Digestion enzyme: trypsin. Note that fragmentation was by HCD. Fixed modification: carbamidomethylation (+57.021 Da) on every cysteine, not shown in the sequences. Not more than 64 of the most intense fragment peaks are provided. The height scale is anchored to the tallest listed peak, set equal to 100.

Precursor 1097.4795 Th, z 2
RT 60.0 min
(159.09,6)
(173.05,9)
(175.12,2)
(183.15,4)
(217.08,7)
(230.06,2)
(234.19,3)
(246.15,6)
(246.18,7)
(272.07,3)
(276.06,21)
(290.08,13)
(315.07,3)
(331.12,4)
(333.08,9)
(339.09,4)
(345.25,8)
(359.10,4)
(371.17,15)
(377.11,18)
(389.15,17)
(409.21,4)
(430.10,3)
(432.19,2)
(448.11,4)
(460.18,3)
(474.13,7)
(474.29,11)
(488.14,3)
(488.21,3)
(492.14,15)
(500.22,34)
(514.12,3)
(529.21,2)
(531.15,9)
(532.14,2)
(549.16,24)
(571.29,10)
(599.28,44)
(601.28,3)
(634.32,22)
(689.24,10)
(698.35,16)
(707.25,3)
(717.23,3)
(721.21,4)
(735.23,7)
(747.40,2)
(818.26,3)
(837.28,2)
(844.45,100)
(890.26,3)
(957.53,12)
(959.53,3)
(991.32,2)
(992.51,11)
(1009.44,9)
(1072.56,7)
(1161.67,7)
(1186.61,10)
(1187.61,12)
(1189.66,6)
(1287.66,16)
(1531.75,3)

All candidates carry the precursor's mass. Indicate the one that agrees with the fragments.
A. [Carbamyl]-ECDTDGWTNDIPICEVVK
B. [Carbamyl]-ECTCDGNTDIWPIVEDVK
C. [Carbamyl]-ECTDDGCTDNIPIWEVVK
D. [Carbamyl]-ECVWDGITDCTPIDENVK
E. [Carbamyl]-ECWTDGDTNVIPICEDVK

Answer A: [Carbamyl]-ECDTDGWTNDIPICEVVK.

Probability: 0.99
Fragment assignments: 159.09 (W immonium), 173.05 (b1), 217.08 (int. DT), 246.18 (y2), 272.07 (int. CE-H2O), 276.06 (int. CD), 290.08 (int. CE), 315.07 (b2-H2O), 331.12 (int. TND), 333.08 (b2), 345.25 (y3), 359.10 (int. CDT-H2O), 371.17 (int. PIC), 377.11 (int. CDT), 389.15 (int. CEV), 430.10 (b3-H2O), 448.11 (b3), 460.18 (int. TDGW), 474.29 (y4), 488.21 (int. CEVV), 492.14 (int. CDTD), 500.22 (int. PICE), 531.15 (b4-H2O), 549.16 (b4), 599.28 (int. PICEV), 634.32 (y5), 698.35 (int. PICEVV), 721.21 (b6), 747.40 (y6), 844.45 (y7), 957.53 (y8), 1072.56 (y9), 1186.61 (y10), 1187.61 (y10 iso1), 1287.66 (y11)